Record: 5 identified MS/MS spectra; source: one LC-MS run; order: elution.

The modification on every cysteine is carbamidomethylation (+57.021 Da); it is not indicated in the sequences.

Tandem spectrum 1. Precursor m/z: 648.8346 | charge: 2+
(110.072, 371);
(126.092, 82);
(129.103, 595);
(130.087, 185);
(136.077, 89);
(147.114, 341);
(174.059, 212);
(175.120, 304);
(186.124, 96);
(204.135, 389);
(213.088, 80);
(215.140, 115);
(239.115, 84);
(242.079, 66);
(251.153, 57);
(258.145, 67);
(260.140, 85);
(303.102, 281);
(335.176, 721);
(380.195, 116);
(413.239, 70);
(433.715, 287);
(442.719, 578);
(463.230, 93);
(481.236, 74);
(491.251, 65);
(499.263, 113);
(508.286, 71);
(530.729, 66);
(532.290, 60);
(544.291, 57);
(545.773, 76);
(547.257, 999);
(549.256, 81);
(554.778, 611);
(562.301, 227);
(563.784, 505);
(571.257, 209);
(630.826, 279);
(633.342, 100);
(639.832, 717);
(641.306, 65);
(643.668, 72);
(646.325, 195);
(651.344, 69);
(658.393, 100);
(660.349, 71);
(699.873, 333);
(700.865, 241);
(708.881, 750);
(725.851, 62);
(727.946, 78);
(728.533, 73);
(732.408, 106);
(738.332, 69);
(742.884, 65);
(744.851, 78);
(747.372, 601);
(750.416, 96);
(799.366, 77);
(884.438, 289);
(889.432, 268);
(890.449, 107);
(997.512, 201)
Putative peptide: [Acetyl]-KEIHTVPDMGK
Assignment confidence: 98%
Other contenders: none close
Interpreted peaks: 547.26 is y5 | 335.18 is y3 | 639.83 is parent-H2O++ | 554.78 is y10-H2O++ | 747.37 is y7 | 129.10 is y1-H2O | 442.72 is y8++ | 563.78 is y10++ | 204.14 is y2 | 110.07 is H immonium | 147.11 is y1 | 884.44 is y8 | 433.72 is y8-H2O++ | 997.51 is y9 | 646.33 is y6 | 130.09 is y1-NH3 | 380.20 is internal EIH | 499.26 is y9++ | 732.41 is b6-H2O | 633.34 is b5-H2O | 186.12 is y2-H2O | 750.42 is b6 | 239.12 is internal HT | 213.09 is internal PD | 413.24 is b3 | 651.34 is b5 | 532.29 is b4-H2O | 251.15 is internal IH

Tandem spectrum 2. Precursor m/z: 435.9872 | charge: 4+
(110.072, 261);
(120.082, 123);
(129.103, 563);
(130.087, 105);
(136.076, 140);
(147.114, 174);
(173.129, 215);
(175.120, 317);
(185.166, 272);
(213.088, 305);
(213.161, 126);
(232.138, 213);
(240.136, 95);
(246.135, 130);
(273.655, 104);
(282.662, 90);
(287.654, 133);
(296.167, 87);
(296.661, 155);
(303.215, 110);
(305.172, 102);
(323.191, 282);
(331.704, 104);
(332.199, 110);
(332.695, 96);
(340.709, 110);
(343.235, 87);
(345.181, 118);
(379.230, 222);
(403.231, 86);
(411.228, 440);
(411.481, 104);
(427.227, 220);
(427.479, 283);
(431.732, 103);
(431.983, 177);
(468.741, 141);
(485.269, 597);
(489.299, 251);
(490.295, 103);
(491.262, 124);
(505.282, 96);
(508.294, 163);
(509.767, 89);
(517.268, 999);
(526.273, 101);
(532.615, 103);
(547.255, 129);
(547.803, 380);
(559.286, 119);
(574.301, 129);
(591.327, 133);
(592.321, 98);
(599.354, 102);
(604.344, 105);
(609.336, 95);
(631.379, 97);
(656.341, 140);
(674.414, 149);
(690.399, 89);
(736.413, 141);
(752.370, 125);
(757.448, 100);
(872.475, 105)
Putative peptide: KEIHTVPDM[Oxidation]GKWKR
Assignment confidence: 99%
Other contenders: none close
Interpreted peaks: 517.27 is y8++ | 485.27 is y8-CH4SO++ | 411.23 is y6++ | 175.12 is y1 | 110.07 is H immonium | 489.30 is y3 | 379.23 is y6-CH4SO++ | 431.98 is parent-NH3++++ isotope | 508.29 is b4 | 296.66 is b5-NH3++ | 674.41 is y5 | 468.74 is y7++ | 591.33 is b5-H2O | 246.14 is b4-NH3++ | 491.26 is b4-NH3 | 345.18 is y8+++ | 303.22 is y2 | 872.48 is y7-CH4SO | 431.73 is parent-NH3++++ | 305.17 is b5++ | 757.45 is y6-CH4SO | 609.34 is b5 | 240.14 is b2-H2O | 690.40 is b6-H2O | 296.17 is b5-H2O++ | 343.24 is a3 | 403.23 is b7++

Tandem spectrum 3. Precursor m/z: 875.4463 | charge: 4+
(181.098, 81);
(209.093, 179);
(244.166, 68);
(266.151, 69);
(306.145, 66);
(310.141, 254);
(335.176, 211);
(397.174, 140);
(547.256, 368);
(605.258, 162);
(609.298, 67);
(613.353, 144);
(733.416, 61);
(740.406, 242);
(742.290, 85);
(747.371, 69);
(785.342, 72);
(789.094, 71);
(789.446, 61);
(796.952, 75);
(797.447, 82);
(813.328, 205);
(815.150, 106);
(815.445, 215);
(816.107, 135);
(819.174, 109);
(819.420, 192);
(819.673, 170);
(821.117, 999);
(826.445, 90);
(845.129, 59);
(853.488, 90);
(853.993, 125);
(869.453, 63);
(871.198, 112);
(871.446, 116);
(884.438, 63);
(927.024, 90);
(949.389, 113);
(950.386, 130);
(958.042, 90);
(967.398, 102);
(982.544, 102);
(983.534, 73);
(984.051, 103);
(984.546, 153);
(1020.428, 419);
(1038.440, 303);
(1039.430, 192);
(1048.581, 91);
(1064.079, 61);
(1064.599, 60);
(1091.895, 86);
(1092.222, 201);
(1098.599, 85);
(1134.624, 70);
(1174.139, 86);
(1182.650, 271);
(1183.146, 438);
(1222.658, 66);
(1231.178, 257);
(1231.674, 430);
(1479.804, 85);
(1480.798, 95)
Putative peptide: QPPPDSSEEAPPATQNFIIPKKEIHTVPDMGK
Assignment confidence: 90%
Other contenders: none close
Interpreted peaks: 821.12 is y22+++ | 1183.15 is y21++ isotope | 1231.67 is y22++ isotope | 1020.43 is b10-H2O | 547.26 is y5 | 1038.44 is b10 | 1182.65 is y21++ | 1231.18 is y22++ | 310.14 is internal PPD | 740.41 is y13++ | 335.18 is y3 | 1092.22 is y30+++ isotope | 819.42 is y30++++ isotope | 209.09 is b2-NH3 | 819.67 is y30++++ 2nd isotope | 605.26 is b6-NH3 | 984.55 is y17++ isotope | 397.17 is internal PPDS | 950.39 is b9-NH3 | 853.99 is y15++ isotope | 871.45 is parent-NH3++++ isotope | 949.39 is b9-H2O | 871.20 is parent-NH3++++ | 819.17 is y30++++ | 984.05 is y17++ | 967.40 is b9 | 1480.80 is y13 isotope | 853.49 is y15++ | 927.02 is y16++ | 1174.14 is y21-NH3++ | 1091.90 is y30+++ | 1098.60 is y19++ | 1479.80 is y13 | 797.45 is y14++ isotope | 796.95 is y14++ | 266.15 is internal APP | 747.37 is y7 | 609.30 is internal PPATQN | 1222.66 is y22-NH3++ | 306.15 is b3-NH3 | 884.44 is y8

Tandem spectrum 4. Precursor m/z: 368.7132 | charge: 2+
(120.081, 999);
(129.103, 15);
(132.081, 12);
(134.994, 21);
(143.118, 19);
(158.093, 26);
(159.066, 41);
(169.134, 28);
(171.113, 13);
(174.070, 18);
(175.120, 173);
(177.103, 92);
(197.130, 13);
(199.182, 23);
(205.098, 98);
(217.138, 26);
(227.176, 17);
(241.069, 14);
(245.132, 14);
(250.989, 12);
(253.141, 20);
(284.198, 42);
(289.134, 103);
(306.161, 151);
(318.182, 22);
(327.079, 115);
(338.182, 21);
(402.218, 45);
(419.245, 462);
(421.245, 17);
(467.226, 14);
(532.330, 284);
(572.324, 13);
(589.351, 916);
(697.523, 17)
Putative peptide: FGIIMR
Assignment confidence: 99%
Other contenders: none close
Interpreted peaks: 120.08 is F immonium | 589.35 is y5 | 419.25 is y3 | 532.33 is y4 | 175.12 is y1 | 306.16 is y2 | 289.13 is y2-NH3 | 205.10 is b2 | 177.10 is a2 | 402.22 is y3-NH3 | 284.20 is internal GII | 158.09 is y1-NH3 | 217.14 is internal IM-CO | 199.18 is internal II-CO | 318.18 is b3 | 143.12 is internal GI-CO | 227.18 is internal II | 245.13 is internal IM | 572.32 is y5-NH3 | 171.11 is internal GI

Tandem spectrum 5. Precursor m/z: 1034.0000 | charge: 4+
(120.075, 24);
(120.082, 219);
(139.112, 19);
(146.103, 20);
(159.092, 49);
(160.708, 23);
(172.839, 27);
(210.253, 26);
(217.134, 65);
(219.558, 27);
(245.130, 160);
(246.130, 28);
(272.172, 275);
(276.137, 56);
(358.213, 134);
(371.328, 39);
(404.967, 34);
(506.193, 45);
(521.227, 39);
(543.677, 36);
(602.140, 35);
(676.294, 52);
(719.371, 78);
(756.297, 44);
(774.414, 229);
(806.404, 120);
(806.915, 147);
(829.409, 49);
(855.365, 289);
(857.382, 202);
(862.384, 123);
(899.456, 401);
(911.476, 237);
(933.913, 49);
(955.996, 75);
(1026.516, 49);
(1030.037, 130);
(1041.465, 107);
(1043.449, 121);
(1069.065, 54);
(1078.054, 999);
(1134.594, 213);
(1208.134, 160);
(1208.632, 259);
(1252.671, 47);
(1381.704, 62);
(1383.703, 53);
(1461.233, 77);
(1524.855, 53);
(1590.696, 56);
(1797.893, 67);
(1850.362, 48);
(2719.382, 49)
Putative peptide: MEPAGSQGVWGLDDFQFLPFIWGSSQLIDHPYLEPR
Assignment confidence: 90%
Other contenders: none close
Interpreted peaks: 1078.05 is y18++ | 899.46 is y15++ | 272.17 is y2 | 1208.63 is y20++ isotope | 911.48 is y7 | 774.41 is y6 | 120.08 is F immonium | 1134.59 is y19++ | 857.38 is b9 | 1208.13 is y20++ | 245.13 is internal PF | 358.21 is internal FLP | 1043.45 is b10 | 806.40 is y14++ | 956.00 is y16++ | 1797.89 is y15 | 217.13 is internal PF-CO | 276.14 is internal FQ | 1590.70 is b15 | 1026.52 is y8 | 159.09 is W immonium | 1252.67 is y10 | 506.19 is internal DDFQ

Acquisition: The sample was prepared from Homo sapiens. Proteins were cut into peptides with trypsin. The fragments were produced by HCD.